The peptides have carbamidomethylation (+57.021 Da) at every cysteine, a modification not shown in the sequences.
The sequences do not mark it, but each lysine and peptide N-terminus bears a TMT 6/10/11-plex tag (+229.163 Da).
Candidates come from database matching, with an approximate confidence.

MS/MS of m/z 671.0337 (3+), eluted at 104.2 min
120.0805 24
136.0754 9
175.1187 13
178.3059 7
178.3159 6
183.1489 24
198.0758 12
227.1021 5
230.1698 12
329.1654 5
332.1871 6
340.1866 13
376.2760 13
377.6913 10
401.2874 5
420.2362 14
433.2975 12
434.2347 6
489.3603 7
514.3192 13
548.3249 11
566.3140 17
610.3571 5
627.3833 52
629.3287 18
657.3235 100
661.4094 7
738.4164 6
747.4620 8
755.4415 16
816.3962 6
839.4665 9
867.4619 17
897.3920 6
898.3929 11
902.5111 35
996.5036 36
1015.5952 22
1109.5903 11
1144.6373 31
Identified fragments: Imm-F at 120.0805, y1 at 175.1187, int PE at 227.1021, intact tag at 230.1698, int PIE at 340.1866, y3 at 401.2874, y5-NH3 at 610.3571, y5 at 627.3833, a4 at 629.3287, b4 at 657.3235, y6-NH3 at 738.4164, y6 at 755.4415, a6 at 839.4665, b6 at 867.4619, y7 at 902.5111, b7 at 996.5036, y8 at 1015.5952, b8 at 1109.5903, y9 at 1144.6373
Putative peptide: LN(-nh3)GCPIELFQPEILR (prob. 70%)

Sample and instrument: In terms of species, the sample is from Arabidopsis thaliana. The enzyme used for digestion was trypsin. The spectra come from Orbitrap Fusion Lumos, and fragmentation was by HCD.